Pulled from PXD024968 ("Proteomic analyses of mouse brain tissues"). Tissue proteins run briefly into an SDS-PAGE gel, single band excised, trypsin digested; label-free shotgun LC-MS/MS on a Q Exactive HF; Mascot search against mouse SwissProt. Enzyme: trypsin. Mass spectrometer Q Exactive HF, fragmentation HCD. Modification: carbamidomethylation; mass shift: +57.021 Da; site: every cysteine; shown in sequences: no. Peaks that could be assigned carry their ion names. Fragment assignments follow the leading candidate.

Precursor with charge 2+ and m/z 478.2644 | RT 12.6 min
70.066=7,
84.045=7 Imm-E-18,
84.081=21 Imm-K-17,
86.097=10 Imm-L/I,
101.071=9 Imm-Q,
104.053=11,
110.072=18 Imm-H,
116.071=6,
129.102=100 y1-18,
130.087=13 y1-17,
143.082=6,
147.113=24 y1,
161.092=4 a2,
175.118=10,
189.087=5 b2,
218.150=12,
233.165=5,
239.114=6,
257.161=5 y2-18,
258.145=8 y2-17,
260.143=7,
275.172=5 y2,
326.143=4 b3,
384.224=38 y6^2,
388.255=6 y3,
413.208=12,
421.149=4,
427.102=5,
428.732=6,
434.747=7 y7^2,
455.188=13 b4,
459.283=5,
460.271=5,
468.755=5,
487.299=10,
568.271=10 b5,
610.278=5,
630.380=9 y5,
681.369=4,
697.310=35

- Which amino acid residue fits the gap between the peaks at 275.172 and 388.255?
  Peak-to-peak difference 113.083; matches leucine or isoleucine (L/I), residue mass 113.084.

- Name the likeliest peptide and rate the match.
  STHEILQK (99%)

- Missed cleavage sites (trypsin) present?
  No missed cleavages.

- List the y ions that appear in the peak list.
  y1, y2, y3, y5, y6 and y7.

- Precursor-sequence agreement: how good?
  The m/z calculates to 478.2640, so the error is +0.8 ppm.

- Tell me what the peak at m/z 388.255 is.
  For m/z 388.255, the assignment is y3: the last 3 residues (LQK), charge 1+.